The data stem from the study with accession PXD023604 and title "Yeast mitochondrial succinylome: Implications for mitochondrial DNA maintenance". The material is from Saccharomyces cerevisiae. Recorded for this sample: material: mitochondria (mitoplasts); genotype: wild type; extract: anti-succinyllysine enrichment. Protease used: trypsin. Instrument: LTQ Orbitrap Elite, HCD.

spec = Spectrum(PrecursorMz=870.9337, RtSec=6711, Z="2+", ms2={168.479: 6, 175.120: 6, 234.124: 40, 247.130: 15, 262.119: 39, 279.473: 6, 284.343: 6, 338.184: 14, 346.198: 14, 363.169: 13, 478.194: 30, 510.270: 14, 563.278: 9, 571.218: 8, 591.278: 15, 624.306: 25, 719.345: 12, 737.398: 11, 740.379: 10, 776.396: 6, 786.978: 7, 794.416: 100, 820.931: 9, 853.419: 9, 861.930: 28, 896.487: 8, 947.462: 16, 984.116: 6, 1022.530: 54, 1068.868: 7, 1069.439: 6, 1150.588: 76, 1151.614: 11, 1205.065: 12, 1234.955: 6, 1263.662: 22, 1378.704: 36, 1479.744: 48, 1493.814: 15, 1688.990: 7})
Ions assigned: 794.416 = y7, 1150.588 = y9, 1022.530 = y8, 1479.744 = y12, 234.124 = a2, 262.119 = b2, 1378.704 = y11, 478.194 = b4, 861.930 = p-H2O^2, 624.306 = y5, 1263.662 = y10, 947.462 = b7, 591.278 = b5, 510.270 = y4, 338.184 = y2, 363.169 = b3, 719.345 = b6, 737.398 = y6, 740.379 = y12^2, 776.396 = y7-H2O, 175.120 = y1
Candidates:
#1 NFTDIQK[+100.0160]GLNTAYR (0.99)
Calculated mass: 1739.8479 Da | Mass error: +2.9 ppm | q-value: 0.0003 | Protein: 2-methoxy-6-polyprenyl-1,4-benzoquinol methylase, mitochondrial (COQ5, P49017) | Residues: 202-215 | Protein's organism: Saccharomyces cerevisiae | Neutral mass: 1739.853 Da | Order not fixed by the main ion series: N1-F2, T11-A12